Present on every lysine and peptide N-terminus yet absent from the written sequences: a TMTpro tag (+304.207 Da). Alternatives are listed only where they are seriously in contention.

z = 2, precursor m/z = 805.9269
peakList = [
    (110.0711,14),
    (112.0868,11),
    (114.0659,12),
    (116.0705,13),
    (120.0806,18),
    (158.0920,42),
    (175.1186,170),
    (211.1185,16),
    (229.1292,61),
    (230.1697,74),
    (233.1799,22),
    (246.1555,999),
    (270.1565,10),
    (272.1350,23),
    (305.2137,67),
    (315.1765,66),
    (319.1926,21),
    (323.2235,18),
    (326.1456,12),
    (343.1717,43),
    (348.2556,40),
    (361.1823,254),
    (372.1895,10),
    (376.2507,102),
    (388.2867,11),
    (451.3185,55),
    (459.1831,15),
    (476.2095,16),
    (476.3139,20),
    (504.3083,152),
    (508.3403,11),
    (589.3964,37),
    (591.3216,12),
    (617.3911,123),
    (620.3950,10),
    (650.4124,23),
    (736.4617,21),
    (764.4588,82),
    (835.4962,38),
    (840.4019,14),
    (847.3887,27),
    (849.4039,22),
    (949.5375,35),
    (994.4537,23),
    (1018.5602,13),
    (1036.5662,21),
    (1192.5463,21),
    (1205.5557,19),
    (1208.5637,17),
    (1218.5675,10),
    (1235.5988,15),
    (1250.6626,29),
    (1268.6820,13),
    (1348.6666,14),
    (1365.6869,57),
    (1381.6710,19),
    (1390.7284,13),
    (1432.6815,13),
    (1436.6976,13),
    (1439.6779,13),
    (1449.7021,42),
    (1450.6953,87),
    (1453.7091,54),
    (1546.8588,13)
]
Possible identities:
1. AQIFANSVDN[Deamidated]AR | 0.99
Precursor error: +0.5 ppm; Backbone bonds with an ion: 11 of 11; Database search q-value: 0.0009; Observed mass: 1609.839 Da; Order taken from the database: none
Fragment assignments: 112.0868 -> imm R-NH3; 120.0806 -> imm F; 158.0920 -> y1-NH3; 175.1186 -> y1; 229.1292 -> y2-NH3; 246.1555 -> y2; 305.2137 -> tag ion; 343.1717 -> y3-H2O; 348.2556 -> a1; 361.1823 -> y3; 376.2507 -> b1; 459.1831 -> y4-NH3; 476.2095 -> y4; 476.3139 -> a2; 504.3083 -> b2; 589.3964 -> a3; 617.3911 -> b3; 736.4617 -> a4; 764.4588 -> b4; 835.4962 -> b5; 847.3887 -> y8; 949.5375 -> b6; 994.4537 -> y9; 1018.5602 -> b7-H2O; 1036.5662 -> b7; 1218.5675 -> y11-NH3; 1235.5988 -> y11; 1250.6626 -> b9; 1348.6666 -> b10-NH3; 1365.6869 -> b10

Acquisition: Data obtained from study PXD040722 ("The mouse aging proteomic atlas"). The sample analysed here came from Mus musculus. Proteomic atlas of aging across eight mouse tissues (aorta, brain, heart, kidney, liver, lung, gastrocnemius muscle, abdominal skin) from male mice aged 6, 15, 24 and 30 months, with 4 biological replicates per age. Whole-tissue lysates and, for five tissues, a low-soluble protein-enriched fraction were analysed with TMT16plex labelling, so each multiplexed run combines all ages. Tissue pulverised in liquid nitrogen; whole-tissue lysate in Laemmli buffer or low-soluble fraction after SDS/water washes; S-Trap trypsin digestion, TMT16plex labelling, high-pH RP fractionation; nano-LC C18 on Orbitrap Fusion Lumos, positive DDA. Protein cleavage by trypsin. The instrument was Orbitrap Fusion Lumos.